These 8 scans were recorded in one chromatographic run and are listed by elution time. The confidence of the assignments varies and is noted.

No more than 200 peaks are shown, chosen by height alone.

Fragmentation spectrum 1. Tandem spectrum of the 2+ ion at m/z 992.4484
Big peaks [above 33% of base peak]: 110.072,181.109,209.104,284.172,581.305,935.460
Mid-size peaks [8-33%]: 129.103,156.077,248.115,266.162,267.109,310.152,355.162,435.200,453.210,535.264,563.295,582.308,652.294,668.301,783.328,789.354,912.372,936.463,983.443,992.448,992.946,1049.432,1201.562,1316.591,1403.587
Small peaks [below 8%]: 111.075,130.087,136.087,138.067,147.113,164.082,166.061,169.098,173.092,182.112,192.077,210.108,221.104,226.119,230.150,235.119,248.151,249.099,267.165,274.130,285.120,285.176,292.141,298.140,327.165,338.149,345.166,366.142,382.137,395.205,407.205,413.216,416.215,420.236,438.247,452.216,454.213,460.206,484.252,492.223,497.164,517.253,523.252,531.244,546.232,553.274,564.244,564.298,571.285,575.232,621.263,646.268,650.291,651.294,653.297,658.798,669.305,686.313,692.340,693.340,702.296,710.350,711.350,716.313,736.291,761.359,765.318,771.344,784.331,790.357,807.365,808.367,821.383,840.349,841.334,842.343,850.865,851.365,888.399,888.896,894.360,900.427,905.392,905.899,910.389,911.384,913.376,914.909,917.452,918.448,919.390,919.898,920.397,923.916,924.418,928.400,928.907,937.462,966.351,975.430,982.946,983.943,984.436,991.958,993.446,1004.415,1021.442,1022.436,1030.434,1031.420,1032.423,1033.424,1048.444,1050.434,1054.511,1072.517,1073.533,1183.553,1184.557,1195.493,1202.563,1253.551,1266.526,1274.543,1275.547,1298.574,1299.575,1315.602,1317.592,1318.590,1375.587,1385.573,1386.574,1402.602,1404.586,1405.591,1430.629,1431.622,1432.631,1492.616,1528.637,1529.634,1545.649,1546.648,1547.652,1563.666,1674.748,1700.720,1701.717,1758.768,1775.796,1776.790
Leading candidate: HATKDDN[Deamidated]EHPQEPAEHK - confident
Modified residues: deamidation on N7; Molecular formula: C82H122N26O32; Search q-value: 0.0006; Order not fixed by the main ion series: P10-Q11
Ions assigned: 110.072 immonium H, 111.075 immonium H isotope, 129.103 y1-H2O, 130.087 y1-NH3, 147.113 y1, 169.098 int. PA, 173.092 int. AT, 181.109 a2, 182.112 a2 isotope, 209.104 b2, 210.108 b2 isotope, 226.119 int. PQ, 230.150 int. TK, 235.119 int. HP, 249.099 int. EH-H2O, 266.162 y2-H2O, 267.109 int. EH, 267.165 y2-H2O isotope, 284.172 y2, 285.176 y2 isotope, 292.141 b3-H2O, 298.140 int. EPA, 310.152 b3, 338.149 int. AEH, 355.162 int. PQE, 382.137 int. N[Deamidated]EH, 395.205 y3-H2O, 413.216 y3, 416.215 int. ATKD, 420.236 b4-H2O, 435.200 int. PAEH, 438.247 b4, 452.216 int. PQEP, 460.206 int. TKDD, 484.252 y4, 492.223 int. EHPQ, 497.164 int. DN[Deamidated]EH, 523.252 int. PQEPA, 535.264 b5-H2O, 553.274 b5, 563.295 y5-H2O, 564.298 y5-H2O isotope, 581.305 y5, 582.308 y5 isotope, 650.291 b6-H2O, 651.294 b6-H2O isotope, 652.294 int. PQEPAE, 653.297 int. PQEPAE isotope, 658.798 y11^2+, 668.301 b6, 669.305 b6 isotope, 692.340 y6-H2O, 693.340 y6-H2O isotope, 702.296 b12^2+, 710.350 y6, 711.350 y6 isotope, 716.313 y12^2+, 765.318 b7-H2O, 783.328 b7, 784.331 b7 isotope, 821.383 y7-NH3, 850.865 b15^2+, 851.365 b15^2+ isotope, 888.399 y15^2+, 888.896 y15^2+ isotope, 894.360 b8-H2O, 910.389 b16-H2O^2+, 912.372 b8, 913.376 b8 isotope, 914.909 y16-H2O^2+, 917.452 y8-H2O, 918.448 y8-H2O isotope, 919.390 b16^2+, 919.898 b16^2+ isotope, 920.397 b16^2+ 2nd isotope, 923.916 y16^2+, 924.418 y16^2+ isotope, 935.460 y8, 936.463 y8 isotope, 937.462 y8 2nd isotope, 983.443 parent-H2O^2+, 983.943 parent-H2O^2+ isotope, 984.436 parent-H2O^2+ 2nd isotope, 992.448 parent^2+, 992.946 parent^2+ isotope, 993.446 parent^2+ 2nd isotope, 1021.442 a9, 1031.420 b9-H2O, 1032.423 b9-H2O isotope, 1033.424 b9-H2O 2nd isotope, 1049.432 b9, 1050.434 b9 isotope, 1054.511 y9-H2O, 1072.517 y9, 1183.553 y10-H2O, 1184.557 y10-H2O isotope, 1201.562 y10, 1202.563 y10 isotope, 1274.543 b11, 1275.547 b11 isotope, 1298.574 y11-H2O, 1299.575 y11-H2O isotope, 1316.591 y11, 1317.592 y11 isotope, 1318.590 y11 2nd isotope, 1375.587 a12, 1385.573 b12-H2O, 1386.574 b12-H2O isotope, 1403.587 b12, 1404.586 b12 isotope, 1405.591 b12 2nd isotope, 1431.622 y12, 1432.631 y12 isotope, 1528.637 y13-H2O, 1529.634 y13-H2O isotope, 1546.648 y13, 1547.652 y13 isotope, 1674.748 y14, 1700.720 b15, 1701.717 b15 isotope, 1758.768 y15-NH3, 1775.796 y15, 1776.790 y15 isotope

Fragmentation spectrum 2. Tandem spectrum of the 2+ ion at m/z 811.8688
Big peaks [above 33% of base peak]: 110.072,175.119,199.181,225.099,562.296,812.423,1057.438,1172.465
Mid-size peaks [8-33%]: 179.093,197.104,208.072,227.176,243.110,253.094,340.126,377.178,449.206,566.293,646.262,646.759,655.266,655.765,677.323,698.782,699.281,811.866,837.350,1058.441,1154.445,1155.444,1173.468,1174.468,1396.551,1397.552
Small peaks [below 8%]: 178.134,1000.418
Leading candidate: LISHN[Deamidated]GYC[Carbamidomethyl]DGKSDR - confident
Modified residues: deamidation on N5 and carbamidomethylation on C8; Molecular formula: C66H103N21O25S; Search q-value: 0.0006; Order not fixed by the main ion series: G10-K11, S12-D13
Ions assigned: 110.072 immonium H, 175.119 y1, 197.104 int. SH-CO, 199.181 a2, 225.099 int. SH, 227.176 b2, 253.094 int. HN[Deamidated], 340.126 int. SHN[Deamidated], 377.178 y3, 562.296 y5, 566.293 b5, 646.262 y11-H2O^2+, 646.759 y11-H2O^2+ isotope, 655.266 y11^2+, 655.765 y11^2+ isotope, 677.323 y6, 698.782 y12^2+, 699.281 y12^2+ isotope, 811.866 parent^2+, 837.350 y7, 1000.418 y8, 1057.438 y9, 1058.441 y9 isotope, 1154.445 y10-H2O, 1155.444 y10-NH3, 1172.465 y10, 1173.468 y10 isotope, 1174.468 y10 2nd isotope, 1396.551 y12, 1397.552 y12 isotope

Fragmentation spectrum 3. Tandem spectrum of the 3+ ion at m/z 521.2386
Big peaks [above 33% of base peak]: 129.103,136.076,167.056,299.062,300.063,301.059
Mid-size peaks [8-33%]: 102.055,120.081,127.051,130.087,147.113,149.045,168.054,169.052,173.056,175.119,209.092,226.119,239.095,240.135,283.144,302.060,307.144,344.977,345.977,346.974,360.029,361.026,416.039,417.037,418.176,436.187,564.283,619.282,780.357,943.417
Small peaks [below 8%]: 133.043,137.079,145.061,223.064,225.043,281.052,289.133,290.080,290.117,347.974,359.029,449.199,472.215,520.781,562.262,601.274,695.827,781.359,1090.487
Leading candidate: GN[Deamidated]GNKFYSEKEC[Carbamidomethyl]K - confident
Modified residues: deamidation on N2 and carbamidomethylation on C12; Molecular formula: C66H100N18O24S; Protein's organism: Equus caballus; Order not fixed by the main ion series: G1-N2, G3-K5, S8-E9
Ions assigned: 102.055 immonium E, 120.081 immonium F, 129.103 y1-H2O, 130.087 y1-NH3, 133.043 immonium C(cam), 136.076 immonium Y, 137.079 immonium Y isotope, 145.061 a2, 147.113 y1, 173.056 b2, 289.133 y2-H2O, 290.117 y2-NH3, 307.144 y2, 418.176 y3-H2O, 436.187 y3, 472.215 b5, 564.283 y4, 601.274 b6-H2O, 619.282 b6, 780.357 y6, 781.359 y6 isotope, 943.417 y7, 1090.487 y8

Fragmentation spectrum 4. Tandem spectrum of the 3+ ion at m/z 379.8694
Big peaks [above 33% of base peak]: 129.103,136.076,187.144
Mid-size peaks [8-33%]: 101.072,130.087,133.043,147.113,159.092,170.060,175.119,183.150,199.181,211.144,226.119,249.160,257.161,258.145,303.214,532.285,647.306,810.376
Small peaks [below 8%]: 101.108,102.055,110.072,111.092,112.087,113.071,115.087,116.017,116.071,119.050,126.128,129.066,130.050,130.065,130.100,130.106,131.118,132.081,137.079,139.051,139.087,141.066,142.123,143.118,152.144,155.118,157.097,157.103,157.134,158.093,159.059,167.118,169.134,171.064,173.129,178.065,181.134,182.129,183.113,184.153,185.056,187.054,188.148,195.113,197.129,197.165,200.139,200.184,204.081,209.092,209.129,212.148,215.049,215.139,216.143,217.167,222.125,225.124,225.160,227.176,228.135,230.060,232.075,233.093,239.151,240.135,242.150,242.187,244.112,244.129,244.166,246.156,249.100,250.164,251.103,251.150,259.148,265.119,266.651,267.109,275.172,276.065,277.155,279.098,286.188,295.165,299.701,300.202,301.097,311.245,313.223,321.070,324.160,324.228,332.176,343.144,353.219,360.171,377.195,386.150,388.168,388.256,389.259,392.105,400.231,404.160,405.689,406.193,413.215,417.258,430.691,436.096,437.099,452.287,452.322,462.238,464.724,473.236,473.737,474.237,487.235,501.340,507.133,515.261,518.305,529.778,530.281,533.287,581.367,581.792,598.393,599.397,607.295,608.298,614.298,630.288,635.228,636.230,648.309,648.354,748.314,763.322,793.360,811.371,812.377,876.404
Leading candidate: TLIYGD[Carbamidomethyl]DKR - tentative; or TLIYGDD[Carbamidomethyl]KR - doubtful
Too few site-determining ions to place the modification firmly.
Ions assigned (best match): 101.108 immonium K, 112.087 immonium R-NH3, 136.076 immonium Y, 137.079 immonium Y isotope, 158.093 y1-NH3, 175.119 y1, 187.144 a2, 188.148 a2 isotope, 197.129 b2-H2O, 215.139 b2, 216.143 b2 isotope, 286.188 y2-NH3, 303.214 y2, 324.160 y5^2+, 400.231 y3-H2O, 405.689 y6^2+, 406.193 y6^2+ isotope, 462.238 y7^2+, 473.236 b8-H2O^2+, 473.737 b8-H2O^2+ isotope, 474.237 b8-H2O^2+ 2nd isotope, 630.288 y5-NH3, 647.306 y5, 648.309 y5 isotope, 810.376 y6

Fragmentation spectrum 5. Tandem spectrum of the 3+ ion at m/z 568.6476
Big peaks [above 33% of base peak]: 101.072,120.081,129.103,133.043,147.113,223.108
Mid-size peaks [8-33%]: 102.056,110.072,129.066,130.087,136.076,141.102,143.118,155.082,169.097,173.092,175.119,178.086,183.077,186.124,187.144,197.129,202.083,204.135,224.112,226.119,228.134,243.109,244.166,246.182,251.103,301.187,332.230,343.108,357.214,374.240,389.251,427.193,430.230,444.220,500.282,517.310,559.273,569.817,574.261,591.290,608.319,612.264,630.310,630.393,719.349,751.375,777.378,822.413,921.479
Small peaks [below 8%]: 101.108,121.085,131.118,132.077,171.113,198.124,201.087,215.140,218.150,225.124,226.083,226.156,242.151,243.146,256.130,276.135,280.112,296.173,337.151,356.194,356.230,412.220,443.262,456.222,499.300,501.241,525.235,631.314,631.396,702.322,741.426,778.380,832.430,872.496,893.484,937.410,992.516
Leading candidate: KNSNFQLNQLQGK[Carbamidomethyl]K - leaning
Ions assigned: 101.072 immonium Q, 101.108 a1, 120.081 immonium F, 121.085 immonium F isotope, 129.103 y1-H2O, 130.087 y1-NH3, 147.113 y1, 226.119 b2-NH3, 243.146 b2, 332.230 y2, 356.194 int. QLN, 389.251 y3, 427.193 b4-NH3, 444.220 b4, 499.300 y4-H2O, 500.282 y4-NH3, 517.310 y4, 574.261 b5-NH3, 591.290 b5, 630.393 y5, 631.396 y5 isotope, 702.322 b6-NH3, 719.349 b6, 741.426 y6-NH3, 832.430 b7, 872.496 y7

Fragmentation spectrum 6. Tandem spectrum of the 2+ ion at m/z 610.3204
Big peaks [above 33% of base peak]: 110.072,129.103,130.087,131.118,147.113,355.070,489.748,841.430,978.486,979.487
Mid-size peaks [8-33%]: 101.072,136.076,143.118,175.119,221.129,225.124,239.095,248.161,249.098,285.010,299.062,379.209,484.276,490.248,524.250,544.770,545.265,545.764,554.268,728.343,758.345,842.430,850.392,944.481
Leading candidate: LQHLEDTLTK, carrying a sodium ion in place of a proton (+21.982 Da) at an undetermined site - fairly confident
Ions assigned: 101.072 immonium Q, 110.072 immonium H, 129.103 y1-H2O, 130.087 y1-NH3, 147.113 y1, 225.124 b2-NH3, 248.161 y2, 379.209 b3, 489.748 y8^2+, 490.248 y8^2+ isotope, 544.770 y9-H2O^2+, 545.265 y9-NH3^2+, 545.764 y9-NH3^2+ isotope, 728.343 y6, 758.345 b6, 841.430 y7, 842.430 y7 isotope, 978.486 y8, 979.487 y8 isotope

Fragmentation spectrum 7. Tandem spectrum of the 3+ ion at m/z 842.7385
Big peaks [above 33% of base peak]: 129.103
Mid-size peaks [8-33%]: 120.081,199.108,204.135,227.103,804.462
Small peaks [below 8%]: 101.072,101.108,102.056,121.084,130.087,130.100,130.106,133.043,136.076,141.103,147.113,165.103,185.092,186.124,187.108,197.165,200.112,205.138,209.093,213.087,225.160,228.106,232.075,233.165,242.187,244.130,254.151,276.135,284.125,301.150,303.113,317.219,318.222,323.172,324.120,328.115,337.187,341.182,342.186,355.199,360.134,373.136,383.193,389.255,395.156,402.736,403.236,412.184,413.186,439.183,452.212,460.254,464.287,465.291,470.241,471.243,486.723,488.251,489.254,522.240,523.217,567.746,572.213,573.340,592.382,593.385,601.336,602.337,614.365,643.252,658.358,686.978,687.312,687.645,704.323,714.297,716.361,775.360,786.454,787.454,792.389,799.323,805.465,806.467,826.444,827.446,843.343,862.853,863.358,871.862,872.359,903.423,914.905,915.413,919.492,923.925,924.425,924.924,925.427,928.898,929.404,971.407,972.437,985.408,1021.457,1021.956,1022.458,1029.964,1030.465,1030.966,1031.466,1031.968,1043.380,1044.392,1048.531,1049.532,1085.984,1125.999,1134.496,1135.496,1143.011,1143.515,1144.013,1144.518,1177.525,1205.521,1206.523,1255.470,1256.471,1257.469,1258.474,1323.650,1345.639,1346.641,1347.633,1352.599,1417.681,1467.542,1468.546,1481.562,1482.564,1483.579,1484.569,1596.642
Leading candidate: LKPEPDAQC[Carbamidomethyl]AAFQEDPDKFLGK with a sodium ion in place of a proton (+21.982 Da) (unlocalised) - tentative
Ions assigned: 101.072 immonium Q, 101.108 immonium K, 102.056 immonium E, 120.081 immonium F, 121.084 immonium F isotope, 129.103 y1-H2O, 130.087 y1-NH3, 130.106 y1-H2O isotope, 133.043 immonium C(cam), 147.113 y1, 186.124 y2-H2O, 187.108 y2-NH3, 204.135 y2, 205.138 y2 isotope, 225.160 b2-NH3, 242.187 b2, 284.125 int. PDA, 303.113 int. C[Carbamidomethyl]AA, 317.219 y3, 318.222 y3 isotope, 328.115 int. DPD, 337.187 int. KPE-H2O, 341.182 int. PDK, 342.186 int. PDK isotope, 355.199 int. KPE, 360.134 int. AQC[Carbamidomethyl], 389.255 int. KFL, 402.736 y7^2+, 403.236 y7^2+ isotope, 412.184 int. PDAQ, 413.186 int. PDAQ isotope, 439.183 int. PEPD, 464.287 y4, 465.291 y4 isotope, 488.251 int. PDKF, 489.254 int. PDKF isotope, 572.213 int. PDAQC[Carbamidomethyl], 592.382 y5, 593.385 y5 isotope, 601.336 int. PDKFL, 602.337 int. PDKFL isotope, 643.252 int. PDAQC[Carbamidomethyl]A, 658.358 int. PDKFLG, 786.454 y7-H2O, 787.454 y7-H2O isotope, 804.462 y7, 805.465 y7 isotope, 806.467 y7 2nd isotope, 919.492 y8, 923.925 y16^2+, 924.425 y16^2+ isotope, 924.924 y16^2+ 2nd isotope, 925.427 y16^2+ 3rd isotope, 972.437 y17-H2O^2+, 1021.457 y18-NH3^2+, 1021.956 y18-NH3^2+ isotope, 1022.458 y18-NH3^2+ 2nd isotope, 1029.964 y18^2+, 1030.465 y18^2+ isotope, 1030.966 y18^2+ 2nd isotope, 1031.466 y18^2+ 3rd isotope, 1134.496 y20-NH3^2+, 1143.011 y20^2+, 1345.639 y11, 1346.641 y11 isotope, 1347.633 y11 2nd isotope

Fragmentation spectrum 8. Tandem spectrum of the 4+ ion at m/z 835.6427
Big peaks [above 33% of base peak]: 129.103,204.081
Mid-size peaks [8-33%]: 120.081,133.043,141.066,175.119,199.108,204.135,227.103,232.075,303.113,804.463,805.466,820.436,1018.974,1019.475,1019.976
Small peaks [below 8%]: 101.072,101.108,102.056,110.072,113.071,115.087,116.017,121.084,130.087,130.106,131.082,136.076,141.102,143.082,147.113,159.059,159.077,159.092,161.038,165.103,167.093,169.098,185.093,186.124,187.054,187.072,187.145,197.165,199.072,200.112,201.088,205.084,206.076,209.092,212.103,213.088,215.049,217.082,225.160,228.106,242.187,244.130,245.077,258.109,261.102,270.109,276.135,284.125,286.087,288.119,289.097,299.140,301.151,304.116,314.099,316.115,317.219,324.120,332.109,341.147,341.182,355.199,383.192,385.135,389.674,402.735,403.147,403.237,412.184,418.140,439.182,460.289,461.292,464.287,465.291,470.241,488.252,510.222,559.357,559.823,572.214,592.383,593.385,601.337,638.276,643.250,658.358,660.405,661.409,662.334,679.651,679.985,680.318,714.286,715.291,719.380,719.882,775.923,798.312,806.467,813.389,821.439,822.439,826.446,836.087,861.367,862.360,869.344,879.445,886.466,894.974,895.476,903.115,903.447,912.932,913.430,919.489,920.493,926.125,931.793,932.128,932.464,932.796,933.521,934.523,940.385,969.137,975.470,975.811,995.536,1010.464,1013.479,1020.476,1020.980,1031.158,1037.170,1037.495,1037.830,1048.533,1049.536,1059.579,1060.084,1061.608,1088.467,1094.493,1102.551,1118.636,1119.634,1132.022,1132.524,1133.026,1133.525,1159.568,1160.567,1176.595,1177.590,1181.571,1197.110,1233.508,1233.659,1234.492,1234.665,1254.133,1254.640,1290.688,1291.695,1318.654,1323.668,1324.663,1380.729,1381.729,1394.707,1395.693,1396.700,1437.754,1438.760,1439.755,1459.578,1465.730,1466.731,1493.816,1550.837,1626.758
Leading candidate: C[Carbamidomethyl]AADESAENC[Carbamidomethyl]DKSLHTLFGDK[Carbamidomethyl]LC[Carbamidomethyl]TVATLR - tentative; or C[Carbamidomethyl]AADESAENC[Carbamidomethyl]DKSLHTLFGD[Carbamidomethyl]KLC[Carbamidomethyl]TVATLR - doubtful
Too few site-determining ions to place the modification firmly.
Ions assigned (best match): 101.108 immonium K, 102.056 immonium E, 110.072 immonium H, 120.081 immonium F, 121.084 immonium F isotope, 133.043 a1, 175.119 y1, 186.124 y3-H2O^2+, 204.081 a2, 205.084 a2 isotope, 232.075 b2, 258.109 int. AAD, 270.109 int. ESA-H2O, 288.119 int. ESA, 303.113 b3, 304.116 b3 isotope, 314.099 int. DES-H2O, 316.115 int. ADE, 332.109 int. DES, 403.147 int. ADES, 418.140 b4, 460.289 y4, 461.292 y4 isotope, 559.357 y5, 559.823 y9^2+, 660.405 y6, 661.409 y6 isotope, 719.380 y12^2+, 719.882 y12^2+ isotope, 775.923 y13^2+, 820.436 y7, 821.439 y7 isotope, 822.439 y7 2nd isotope, 826.446 y14^2+, 886.466 y15-NH3^2+, 894.974 y15^2+, 895.476 y15^2+ isotope, 931.793 y24^3+, 932.128 y24^3+ isotope, 932.464 y24^3+ 2nd isotope, 932.796 y24^3+ 3rd isotope, 933.521 y8, 934.523 y8 isotope, 1118.636 y9, 1119.634 y9 isotope, 1233.659 y10, 1234.665 y10 isotope, 1290.688 y11, 1291.695 y11 isotope, 1437.754 y12, 1438.760 y12 isotope, 1439.755 y12 2nd isotope, 1550.837 y13

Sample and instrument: The sample was sourced from Equus caballus. Experimental condition: material: synovial fluid; extract: native (no depletion). The protease here was trypsin. Recorded on Q Exactive.